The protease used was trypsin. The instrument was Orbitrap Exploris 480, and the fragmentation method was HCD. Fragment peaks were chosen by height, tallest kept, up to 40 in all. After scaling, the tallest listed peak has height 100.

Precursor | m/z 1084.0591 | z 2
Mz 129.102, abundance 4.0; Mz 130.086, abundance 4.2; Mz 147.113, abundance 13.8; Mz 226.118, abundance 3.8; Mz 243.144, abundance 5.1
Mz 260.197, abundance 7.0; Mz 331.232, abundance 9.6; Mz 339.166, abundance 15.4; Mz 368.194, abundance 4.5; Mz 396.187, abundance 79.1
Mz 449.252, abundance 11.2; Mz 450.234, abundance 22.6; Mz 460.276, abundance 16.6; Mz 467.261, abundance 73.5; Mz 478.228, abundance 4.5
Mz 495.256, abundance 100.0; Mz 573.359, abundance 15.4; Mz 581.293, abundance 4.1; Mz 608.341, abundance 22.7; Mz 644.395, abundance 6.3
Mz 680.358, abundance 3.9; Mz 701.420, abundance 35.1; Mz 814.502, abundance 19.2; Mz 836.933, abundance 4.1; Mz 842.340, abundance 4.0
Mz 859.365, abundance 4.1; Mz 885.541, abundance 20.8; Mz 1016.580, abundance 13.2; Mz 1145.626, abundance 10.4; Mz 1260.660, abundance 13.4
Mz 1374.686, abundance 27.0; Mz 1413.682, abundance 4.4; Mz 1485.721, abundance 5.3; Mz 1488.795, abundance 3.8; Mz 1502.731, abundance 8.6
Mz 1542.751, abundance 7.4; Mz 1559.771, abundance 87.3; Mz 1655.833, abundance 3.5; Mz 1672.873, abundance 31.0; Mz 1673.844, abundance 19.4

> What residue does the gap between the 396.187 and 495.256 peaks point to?
The observed gap, 99.069, agrees with the residue mass of valine (V), 99.068.

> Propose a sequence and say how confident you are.
(-17.03)-QINGVIGQNDEMALGAIEAIK, 99%

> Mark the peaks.
495.26,b5
1559.77,y15
396.19,b4
467.26,a5
701.42,y7
1672.87,y16
1374.69,y13
608.34,b6
885.54,y9
814.50,y8
460.28,y4
573.36,y5
339.17,b3
147.11,y1
1260.66,y12
1016.58,y10
1145.63,y11
331.23,y3
1502.73,y14
1542.75,y15-NH3
260.20,y2
644.40,y6
1485.72,y14-NH3
368.19,a4
478.23,b5-NH3
130.09,y1-NH3
836.93,y16++
129.10,y1-H2O
1655.83,y16-NH3

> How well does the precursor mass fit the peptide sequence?
Expected m/z 1084.0568; deviation +2.1 ppm.